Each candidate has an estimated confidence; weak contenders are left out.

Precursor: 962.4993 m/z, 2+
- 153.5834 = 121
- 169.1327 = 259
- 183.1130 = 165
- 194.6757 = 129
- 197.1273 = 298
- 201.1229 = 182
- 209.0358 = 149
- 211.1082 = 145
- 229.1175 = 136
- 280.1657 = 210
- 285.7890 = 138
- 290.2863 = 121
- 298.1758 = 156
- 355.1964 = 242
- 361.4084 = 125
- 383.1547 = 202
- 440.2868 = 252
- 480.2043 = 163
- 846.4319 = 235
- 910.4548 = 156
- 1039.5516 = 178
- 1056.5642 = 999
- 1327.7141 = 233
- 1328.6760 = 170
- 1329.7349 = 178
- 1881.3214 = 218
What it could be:
  EVGDPVTGIPIGNTEANLK, weak
Neutral mass: 1922.984 Da
What each peak is:
m/z 1056.5642: y10
m/z 197.1273: internal-PV
m/z 169.1327: internal-PV-CO
m/z 355.1964: internal-PVTG
m/z 846.4319: y8
m/z 1327.7141: y13
m/z 280.1657: internal-PVT-H2O
m/z 383.1547: b4-H2O
m/z 201.1229: a2
m/z 1039.5516: y10-NH3
m/z 480.2043: b5-H2O
m/z 298.1758: internal-PVT
m/z 211.1082: b2-H2O
m/z 229.1175: b2

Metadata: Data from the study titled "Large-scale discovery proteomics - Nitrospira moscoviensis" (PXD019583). This one is from Nitrospira moscoviensis. Experimental condition: run type: fraction series; strain: M-1; genome: NZ_CP011801.1; material: cells; medium: NOB mineral salts medium with nitrite; setting: membrane bioreactor, steady state; extract: soluble protein fraction, high pH reversed-phase fractionated; fraction: high pH fraction 5. Proteolysis was carried out with trypsin. Instrument | Q Exactive.